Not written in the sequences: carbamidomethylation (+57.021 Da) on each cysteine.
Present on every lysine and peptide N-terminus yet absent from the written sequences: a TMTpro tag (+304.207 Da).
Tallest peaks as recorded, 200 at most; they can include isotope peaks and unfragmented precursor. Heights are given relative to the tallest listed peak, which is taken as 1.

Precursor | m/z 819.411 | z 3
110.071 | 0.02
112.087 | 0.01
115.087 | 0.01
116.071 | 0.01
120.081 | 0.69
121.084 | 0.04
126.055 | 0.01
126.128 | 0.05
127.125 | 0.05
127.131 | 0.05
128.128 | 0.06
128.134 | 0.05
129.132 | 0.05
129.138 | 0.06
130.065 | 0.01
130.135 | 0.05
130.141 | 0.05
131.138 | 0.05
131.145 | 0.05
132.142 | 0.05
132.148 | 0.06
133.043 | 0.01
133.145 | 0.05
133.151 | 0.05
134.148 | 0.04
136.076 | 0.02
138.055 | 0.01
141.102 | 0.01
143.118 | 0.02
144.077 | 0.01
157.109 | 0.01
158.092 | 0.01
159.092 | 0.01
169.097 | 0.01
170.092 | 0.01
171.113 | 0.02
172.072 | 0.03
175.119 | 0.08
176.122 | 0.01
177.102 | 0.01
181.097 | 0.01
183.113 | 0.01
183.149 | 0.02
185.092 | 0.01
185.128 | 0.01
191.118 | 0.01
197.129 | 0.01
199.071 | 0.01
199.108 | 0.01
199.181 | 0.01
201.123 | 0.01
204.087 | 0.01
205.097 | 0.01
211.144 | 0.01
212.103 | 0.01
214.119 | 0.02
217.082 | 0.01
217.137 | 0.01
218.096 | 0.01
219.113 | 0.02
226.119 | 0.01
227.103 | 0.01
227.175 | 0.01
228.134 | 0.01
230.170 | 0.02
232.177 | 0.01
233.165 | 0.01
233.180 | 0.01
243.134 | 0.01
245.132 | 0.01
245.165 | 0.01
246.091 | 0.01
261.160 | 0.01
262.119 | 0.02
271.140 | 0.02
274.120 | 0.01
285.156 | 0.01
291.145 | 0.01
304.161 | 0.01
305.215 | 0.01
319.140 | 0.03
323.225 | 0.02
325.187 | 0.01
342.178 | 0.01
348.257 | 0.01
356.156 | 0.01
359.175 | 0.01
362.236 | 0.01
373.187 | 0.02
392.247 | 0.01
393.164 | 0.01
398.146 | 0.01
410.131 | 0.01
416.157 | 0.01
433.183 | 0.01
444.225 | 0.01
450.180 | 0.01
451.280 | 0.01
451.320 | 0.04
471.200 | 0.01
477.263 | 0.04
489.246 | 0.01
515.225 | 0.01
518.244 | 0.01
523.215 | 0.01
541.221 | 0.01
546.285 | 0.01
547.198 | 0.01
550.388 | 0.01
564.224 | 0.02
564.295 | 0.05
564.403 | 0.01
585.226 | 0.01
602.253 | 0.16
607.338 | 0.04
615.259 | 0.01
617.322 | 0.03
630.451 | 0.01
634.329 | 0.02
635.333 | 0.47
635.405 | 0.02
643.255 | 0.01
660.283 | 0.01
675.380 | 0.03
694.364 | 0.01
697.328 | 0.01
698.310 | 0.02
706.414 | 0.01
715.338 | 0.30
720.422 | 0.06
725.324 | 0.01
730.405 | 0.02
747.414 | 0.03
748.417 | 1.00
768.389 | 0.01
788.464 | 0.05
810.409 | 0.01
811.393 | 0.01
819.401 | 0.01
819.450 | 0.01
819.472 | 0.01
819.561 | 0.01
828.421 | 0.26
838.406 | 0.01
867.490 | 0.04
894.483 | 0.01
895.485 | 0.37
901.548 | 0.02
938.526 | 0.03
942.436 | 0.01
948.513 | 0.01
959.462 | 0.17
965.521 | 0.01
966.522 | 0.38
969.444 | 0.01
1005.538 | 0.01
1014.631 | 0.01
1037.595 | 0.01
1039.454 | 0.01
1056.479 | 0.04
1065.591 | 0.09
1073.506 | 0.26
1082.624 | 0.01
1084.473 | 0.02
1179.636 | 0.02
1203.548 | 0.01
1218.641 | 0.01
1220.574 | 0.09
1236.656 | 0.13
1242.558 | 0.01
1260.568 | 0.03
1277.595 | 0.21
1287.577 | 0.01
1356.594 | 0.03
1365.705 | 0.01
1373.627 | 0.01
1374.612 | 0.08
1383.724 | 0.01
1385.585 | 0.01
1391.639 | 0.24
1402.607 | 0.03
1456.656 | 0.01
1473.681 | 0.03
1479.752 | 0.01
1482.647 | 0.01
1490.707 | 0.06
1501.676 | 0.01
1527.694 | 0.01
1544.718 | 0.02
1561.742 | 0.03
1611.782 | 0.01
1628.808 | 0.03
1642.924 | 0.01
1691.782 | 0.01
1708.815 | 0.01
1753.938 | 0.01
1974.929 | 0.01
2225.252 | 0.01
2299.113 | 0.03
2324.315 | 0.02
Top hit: GDSALFAVNGFNMLIN(-17.03)GGSER
Probability: 70%
Peak annotations: [(112.087, "imm R-NH3"), (120.081, "imm F"), (121.084, "imm F isotope"), (126.128, "tag reporter"), (127.125, "tag reporter"), (127.131, "tag reporter"), (128.128, "tag reporter"), (128.134, "tag reporter"), (129.132, "tag reporter"), (129.138, "tag reporter"), (130.135, "tag reporter"), (130.141, "tag reporter"), (131.138, "tag reporter"), (131.145, "tag reporter"), (132.142, "tag reporter"), (132.148, "tag reporter"), (133.145, "tag reporter"), (133.151, "tag reporter"), (134.148, "tag reporter"), (143.118, "int(AV-CO)"), (144.077, "int(NG-CO)"), (157.109, "y1-H2O"), (158.092, "y1-NH3"), (171.113, "int(AV)"), (172.072, "int(NG)"), (175.119, "y1"), (176.122, "y1 isotope"), (177.102, "int(GF-CO)"), (185.128, "int(AL)"), (191.118, "int(FA-CO)"), (199.071, "int(SE-H2O)"), (199.181, "int(LI-CO)"), (205.097, "int(GF)"), (214.119, "int(VN)"), (217.082, "int(SE)"), (217.137, "int(ML-CO)"), (218.096, "int(NM-CO)"), (219.113, "int(FA)"), (227.175, "int(LI)"), (233.165, "int(LF-CO)"), (245.132, "int(ML)"), (246.091, "int(NM)"), (261.160, "int(LF)"), (262.119, "int(FN)"), (271.140, "int(VNG)"), (285.156, "int(AVN)"), (304.161, "y2"), (305.215, "cleaved tag"), (319.140, "int(NGF)"), (342.178, "int(AVNG)"), (359.175, "int(NML)"), (362.236, "b1"), (373.187, "y3-H2O"), (433.183, "int(NGFN)"), (450.180, "int(GFNM)"), (477.263, "b2"), (546.285, "b3-H2O"), (564.295, "b3"), (585.226, "y6-NH3"), (602.253, "y6"), (607.338, "a4"), (617.322, "b4-H2O"), (635.333, "b4"), (697.328, "y7-H2O"), (698.310, "y7-NH3"), (715.338, "y7"), (720.422, "a5"), (730.405, "b5-H2O"), (748.417, "b5"), (810.409, "y8-H2O"), (811.393, "y8-NH3"), (828.421, "y8"), (867.490, "a6"), (895.485, "b6"), (938.526, "a7"), (942.436, "y9-NH3"), (948.513, "b7-H2O"), (959.462, "y9"), (966.522, "b7"), (1037.595, "a8"), (1056.479, "y10-NH3"), (1065.591, "b8"), (1073.506, "y10"), (1179.636, "b9"), (1203.548, "y11-NH3"), (1218.641, "b10-H2O"), (1220.574, "y11"), (1236.656, "b10"), (1260.568, "y12-NH3"), (1277.595, "y12"), (1365.705, "b11-H2O"), (1373.627, "y13-H2O"), (1374.612, "y13-NH3"), (1383.724, "b11"), (1391.639, "y13"), (1473.681, "y14-NH3"), (1479.752, "b12-H2O"), (1490.707, "y14"), (1544.718, "y15-NH3"), (1561.742, "y15"), (1611.782, "b13-NH3"), (1628.808, "b13"), (1691.782, "y16-NH3"), (1708.815, "y16")]

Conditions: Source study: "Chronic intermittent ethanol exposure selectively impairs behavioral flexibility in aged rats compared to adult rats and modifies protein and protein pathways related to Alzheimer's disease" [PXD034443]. The sample was obtained from Rattus norvegicus. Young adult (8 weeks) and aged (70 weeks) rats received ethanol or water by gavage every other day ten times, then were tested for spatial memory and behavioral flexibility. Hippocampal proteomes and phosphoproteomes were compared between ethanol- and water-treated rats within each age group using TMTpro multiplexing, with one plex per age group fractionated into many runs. Sample details: material: hippocampus; time: young adult (8 weeks old at start); tmt mix: ethanol gavage and water gavage rats; fraction: 13. Digestion enzyme: trypsin. Acquisition was done on Q Exactive HF.